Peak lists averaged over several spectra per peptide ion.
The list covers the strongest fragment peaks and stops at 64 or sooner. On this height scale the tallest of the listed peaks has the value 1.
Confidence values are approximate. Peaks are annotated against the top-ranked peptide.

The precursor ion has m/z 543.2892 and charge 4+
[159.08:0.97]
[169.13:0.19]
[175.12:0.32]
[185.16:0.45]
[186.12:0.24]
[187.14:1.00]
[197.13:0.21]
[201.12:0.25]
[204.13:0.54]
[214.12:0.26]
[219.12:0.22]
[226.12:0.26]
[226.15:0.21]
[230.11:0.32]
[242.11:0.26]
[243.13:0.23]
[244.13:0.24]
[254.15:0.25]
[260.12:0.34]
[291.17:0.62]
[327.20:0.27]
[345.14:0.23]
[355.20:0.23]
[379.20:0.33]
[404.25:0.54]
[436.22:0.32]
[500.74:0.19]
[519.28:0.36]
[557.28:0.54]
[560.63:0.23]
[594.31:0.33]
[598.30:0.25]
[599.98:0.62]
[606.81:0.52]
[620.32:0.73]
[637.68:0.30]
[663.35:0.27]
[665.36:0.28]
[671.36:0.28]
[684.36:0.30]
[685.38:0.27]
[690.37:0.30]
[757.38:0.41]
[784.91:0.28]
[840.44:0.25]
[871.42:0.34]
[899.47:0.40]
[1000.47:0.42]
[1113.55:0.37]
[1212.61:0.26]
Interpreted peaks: y2 = 204.13 | y3 = 291.17 | y4 = 404.25 | y5 = 519.28 | y6 = 620.32 | y7 = 757.38 | y7++ = 379.20 | y8 = 871.42 | y8++ = 436.22 | y9 = 1000.47 | y9++ = 500.74 | y10 = 1113.55 | y10++ = 557.28 | y11 = 1212.61 | y11++ = 606.81 | y12++ = 663.35 | y14++ = 784.91 | y16++ = 899.47 | y16+++ = 599.98 | y17+++ = 637.68 | y18+++ = 671.36 | y19+++ = 690.37 | b2 = 159.08 | b3 = 260.12 | y2-H2O = 186.12 | y11-NH3++ = 598.30 | y15-NH3++ = 840.44 | b3-H2O = 242.11 | b4-H2O = 355.20 | int IS = 201.12 | int TQ = 230.11 | int LE = 243.13 | int DK = 244.13 | int TQD = 345.14
Plausible peptides:
* TGTLTQDKIVLENHTDISGK [near certain]
Mods: none; Calculated monoisotopic mass: 2169.1277 Da; Share of listed intensity explained: 72%; Stretches of unproven order: T5-Q6, D7-K8, G19-K20

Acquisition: The sample originates from Escherichia coli. Ion dissociation was performed by HCD.